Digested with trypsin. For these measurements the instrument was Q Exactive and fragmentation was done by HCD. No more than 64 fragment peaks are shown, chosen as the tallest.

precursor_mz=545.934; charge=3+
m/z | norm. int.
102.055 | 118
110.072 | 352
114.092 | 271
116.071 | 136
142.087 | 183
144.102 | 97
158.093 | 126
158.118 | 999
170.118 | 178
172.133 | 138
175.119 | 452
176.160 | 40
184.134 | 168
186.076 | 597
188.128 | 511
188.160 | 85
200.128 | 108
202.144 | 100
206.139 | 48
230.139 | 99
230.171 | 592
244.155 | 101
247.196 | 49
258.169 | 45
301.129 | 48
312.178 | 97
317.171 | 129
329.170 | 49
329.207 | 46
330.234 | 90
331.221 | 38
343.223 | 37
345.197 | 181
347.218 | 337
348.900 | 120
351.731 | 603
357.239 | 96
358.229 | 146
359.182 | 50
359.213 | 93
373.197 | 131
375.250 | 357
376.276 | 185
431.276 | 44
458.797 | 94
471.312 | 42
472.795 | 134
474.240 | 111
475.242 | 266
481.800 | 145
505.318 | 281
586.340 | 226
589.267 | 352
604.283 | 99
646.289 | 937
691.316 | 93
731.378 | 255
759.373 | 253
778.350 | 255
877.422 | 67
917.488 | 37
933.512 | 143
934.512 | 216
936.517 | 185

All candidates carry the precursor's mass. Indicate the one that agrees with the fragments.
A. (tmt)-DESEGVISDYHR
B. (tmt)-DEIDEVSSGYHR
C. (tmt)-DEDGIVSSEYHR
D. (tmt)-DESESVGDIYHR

(tmt)-DEDGIVSSEYHR (C).

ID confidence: 0.99
Ions assigned:
175.119	y1
312.178	y2
475.242	y3
604.283	y4
691.316	y5
778.350	y6
877.422	y7
345.197	b1
474.240	b2
589.267	b3
646.289	b4
759.373	b5
158.093	y1-17
731.378	a5
102.055	Imm-E
110.072	Imm-H
230.171	cleaved tag